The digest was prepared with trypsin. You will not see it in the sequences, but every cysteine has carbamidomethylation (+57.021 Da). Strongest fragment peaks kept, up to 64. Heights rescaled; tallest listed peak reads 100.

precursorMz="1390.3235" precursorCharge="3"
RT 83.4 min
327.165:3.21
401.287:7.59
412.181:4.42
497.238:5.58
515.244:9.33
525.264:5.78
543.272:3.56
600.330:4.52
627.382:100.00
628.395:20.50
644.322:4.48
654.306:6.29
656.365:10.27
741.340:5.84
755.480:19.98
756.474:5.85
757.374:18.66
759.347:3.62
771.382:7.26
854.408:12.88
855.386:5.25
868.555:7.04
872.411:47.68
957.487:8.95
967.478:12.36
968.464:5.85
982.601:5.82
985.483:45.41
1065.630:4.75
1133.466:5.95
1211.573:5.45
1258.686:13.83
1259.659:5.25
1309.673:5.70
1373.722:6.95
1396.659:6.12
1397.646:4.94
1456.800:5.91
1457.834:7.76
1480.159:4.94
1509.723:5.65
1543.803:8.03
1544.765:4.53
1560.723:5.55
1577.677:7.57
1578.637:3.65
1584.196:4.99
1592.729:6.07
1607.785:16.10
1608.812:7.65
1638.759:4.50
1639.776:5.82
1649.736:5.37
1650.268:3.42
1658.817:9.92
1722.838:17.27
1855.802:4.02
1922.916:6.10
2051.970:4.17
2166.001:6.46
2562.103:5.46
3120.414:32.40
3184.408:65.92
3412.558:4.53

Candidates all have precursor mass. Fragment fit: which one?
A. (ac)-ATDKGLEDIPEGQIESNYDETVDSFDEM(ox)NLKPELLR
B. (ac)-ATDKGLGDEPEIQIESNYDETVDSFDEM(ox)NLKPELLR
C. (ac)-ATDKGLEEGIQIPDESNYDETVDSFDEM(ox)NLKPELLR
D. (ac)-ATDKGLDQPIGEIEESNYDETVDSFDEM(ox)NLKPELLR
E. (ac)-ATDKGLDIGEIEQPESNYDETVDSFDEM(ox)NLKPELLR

Final answer: A, (ac)-ATDKGLEDIPEGQIESNYDETVDSFDEM(ox)NLKPELLR.

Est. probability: 0.99
Matched peaks: y3 +LLR = 401.287; y5 +PE = 627.382; y6 +K = 755.480; y7 +L = 868.555; y8 +N = 982.601; y10 +EM(ox) = 1258.686; y11 +D = 1373.722; y13 +SF = 1607.785; y14 +D = 1722.838; y16 +TV = 1922.916; y17 +E = 2051.970; y27 = 3184.408; y27²⁺ = 1592.729; y29 +DI = 3412.558; b5 = 515.244; b7 +LE = 757.374; b8 +D = 872.411; b9 +I = 985.483; b11 +PE = 1211.573; b13 +GQ = 1396.659; b14 +I = 1509.723; b15 +E = 1638.759; b23 = 2562.103; y9-CH4SO = 1065.630; y13-CH4SO = 1543.803; y27-CH4SO²⁺ = 1560.723; y27-NH3²⁺ = 1584.196; b5-H2O = 497.238; b8-NH3 = 855.386; b9-H2O = 967.478; b9-NH3 = 968.464; b16-H2O²⁺ = 854.408; a9 = 957.487; int(PEGQ) = 412.181; int(PEGQI) = 525.264; int(PEGQIE) = 654.306